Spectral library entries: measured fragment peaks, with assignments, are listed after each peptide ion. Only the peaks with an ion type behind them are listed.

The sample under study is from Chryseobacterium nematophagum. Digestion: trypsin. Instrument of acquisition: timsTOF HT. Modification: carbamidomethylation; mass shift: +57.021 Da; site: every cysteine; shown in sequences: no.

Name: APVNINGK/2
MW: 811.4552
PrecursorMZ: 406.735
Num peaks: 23
214.120 11 int. VN
301.150 35 y3-NH3
311.171 63 int. PVN
318.178 131 y3
327.203 18 int. VNI
362.703 16 y7-NH3 2+
365.182 12 b4-NH3
382.206 20 b4
399.196 17 int. NING
413.249 15 y4-H2O
414.238 39 y4-NH3
424.257 27 int. PVNI
431.261 112 y4
441.247 51 int. VNIN
528.278 97 y5-NH3
538.298 16 int. PVNIN
545.305 812 y5
595.318 17 int. PVNING
609.334 22 b6
627.344 76 y6-NH3
644.373 999 y6
724.400 32 y7-NH3
741.427 772 y7
Assignment confidence: 0.99